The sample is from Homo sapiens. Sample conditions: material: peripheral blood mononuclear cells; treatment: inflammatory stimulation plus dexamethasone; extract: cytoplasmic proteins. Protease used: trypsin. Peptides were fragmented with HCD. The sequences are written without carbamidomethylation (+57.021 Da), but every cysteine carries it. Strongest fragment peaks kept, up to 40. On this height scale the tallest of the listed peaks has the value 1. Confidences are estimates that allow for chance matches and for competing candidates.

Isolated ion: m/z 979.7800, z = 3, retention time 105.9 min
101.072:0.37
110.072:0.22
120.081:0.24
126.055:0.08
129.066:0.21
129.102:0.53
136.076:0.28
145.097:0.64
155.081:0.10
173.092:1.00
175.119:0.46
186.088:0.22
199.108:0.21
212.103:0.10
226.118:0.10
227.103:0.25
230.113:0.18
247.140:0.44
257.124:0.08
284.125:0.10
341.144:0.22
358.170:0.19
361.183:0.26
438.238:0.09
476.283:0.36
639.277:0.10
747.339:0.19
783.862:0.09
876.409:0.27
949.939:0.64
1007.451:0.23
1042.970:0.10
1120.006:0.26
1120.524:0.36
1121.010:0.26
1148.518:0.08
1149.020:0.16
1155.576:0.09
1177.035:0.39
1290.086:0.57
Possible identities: {"TAGQPEGGPGADFGQSCFPAEAGRDTLSR at M+1": "fairly high"}
Monoisotopic mass: 2935.3155 Da; Explained intensity: 75%; Bond coverage: 14 of 28; Protein: Ubiquitin carboxyl-terminal hydrolase 10 (USP10, Q14694); Residues: 238-266; Order not fixed by the main ion series: T1-A2, P5-E6, P9-G10, G14-Q15, S16-E21, A22-D25, T26-S28
Peak assignments:
b2: 173.092
a2: 145.097
y17++: 949.939
y25++: 1290.086
y1: 175.119
y23++: 1177.035
immonium Q: 101.072
y4: 476.283
y16++: 876.409
y21++: 1120.006
internal PE: 227.103
immonium F: 120.081
y18++: 1007.451
internal GQ: 186.088
b4-NH3: 341.144
internal AG: 129.066
internal PE-CO: 199.108
b4: 358.170
b3: 230.113
y22++ M+1: 1149.020
internal QP: 226.118
y19++: 1042.970
internal PEG: 284.125
b3-H2O: 212.103
b2-H2O: 155.081
y8++: 438.238
y14++: 783.862
y11-NH3: 1155.576
y22++: 1148.518
internal AGQ: 257.124